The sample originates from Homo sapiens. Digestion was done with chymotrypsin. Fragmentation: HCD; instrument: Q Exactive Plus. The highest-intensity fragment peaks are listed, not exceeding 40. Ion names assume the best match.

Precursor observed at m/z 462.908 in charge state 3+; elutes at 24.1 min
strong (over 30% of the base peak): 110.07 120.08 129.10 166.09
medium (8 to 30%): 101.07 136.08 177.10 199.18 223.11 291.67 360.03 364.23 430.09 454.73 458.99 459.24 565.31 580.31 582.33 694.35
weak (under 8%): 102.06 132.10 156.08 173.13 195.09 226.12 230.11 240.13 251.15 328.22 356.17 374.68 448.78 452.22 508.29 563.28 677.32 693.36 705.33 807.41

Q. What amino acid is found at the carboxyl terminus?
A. F = phenylalanine.

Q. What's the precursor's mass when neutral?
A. 1385.702 Da, from (m/z − 1.00728) × 3.

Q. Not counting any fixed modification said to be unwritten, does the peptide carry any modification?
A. No modifications to list.

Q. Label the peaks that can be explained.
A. 120.08 (immonium F), 166.09 (y1), 110.07 (immonium H), 223.11 (y2), 364.23 (b3), 199.18 (a2), 694.35 (y6), 101.07 (immonium Q), 565.31 (b6), 580.31 (y5), 230.11 (TQ internal), 563.28 (y5-NH3), 693.36 (b7), 807.41 (b8), 251.15 (IH internal), 508.29 (b5), 195.09 (HG internal), 677.32 (y6-NH3)

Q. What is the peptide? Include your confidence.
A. LIHGSGQNKTQGF, high, 99%

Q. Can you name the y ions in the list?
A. y1, y2, y5 and y6.

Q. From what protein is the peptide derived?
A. Phytanoyl-CoA dioxygenase, peroxisomal (PHYH, O14832), residues 262 to 274.

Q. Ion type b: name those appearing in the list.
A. b3, b5, b6, b7 and b8.

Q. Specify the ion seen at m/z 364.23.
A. Assignment for m/z 364.23: b3, i.e. the first 3 residues (LIH), charge 1+.